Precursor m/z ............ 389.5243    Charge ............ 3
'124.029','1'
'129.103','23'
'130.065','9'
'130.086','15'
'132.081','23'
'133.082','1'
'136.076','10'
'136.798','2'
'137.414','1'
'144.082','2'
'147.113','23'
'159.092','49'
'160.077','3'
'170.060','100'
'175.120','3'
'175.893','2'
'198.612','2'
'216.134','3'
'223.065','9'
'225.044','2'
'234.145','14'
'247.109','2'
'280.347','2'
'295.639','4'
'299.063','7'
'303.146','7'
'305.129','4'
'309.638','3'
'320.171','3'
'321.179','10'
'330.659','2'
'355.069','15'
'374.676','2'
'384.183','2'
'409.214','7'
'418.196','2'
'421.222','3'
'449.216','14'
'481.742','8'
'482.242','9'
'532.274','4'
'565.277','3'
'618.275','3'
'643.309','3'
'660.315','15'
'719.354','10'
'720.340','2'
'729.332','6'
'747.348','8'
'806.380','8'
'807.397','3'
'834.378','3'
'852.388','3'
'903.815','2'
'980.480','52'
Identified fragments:
- y1-18, 129.10
- y1-17, 130.09
- Y immonium, 136.08
- y1, 147.11
- W immonium, 159.09
- y2-18, 216.13
- y2, 234.15
- b4-17(2+), 309.64
- y3, 321.18
- y7(2+), 409.21
- y4-17, 418.20
- int. YRE, 449.22
- y8-18(2+), 481.74
- y5, 532.27
- b4-17, 618.28
- y6-18, 643.31
- y8, 980.48
Call: WYREPNSSK, probability 99%
Calculated mass: 1165.5516 Da
Error: -0.5 ppm
Bonds covered: 6 of 8
Residues the ladder does not order: R3-E4, P5-N6

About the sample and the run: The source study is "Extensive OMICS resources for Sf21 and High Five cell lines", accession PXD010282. Species in the dataset: Spodoptera frugiperda and Trichoplusia ni. Sample conditions: strain: High Five; material: cells; extract: tryptic peptides, high pH reversed-phase prefractionated; method: MaxQuant Andromeda peak list, HCD FTMS. Protease used: trypsin. Multiply charged fragments may be listed at their singly charged m/z, since the data were charge-deconvoluted.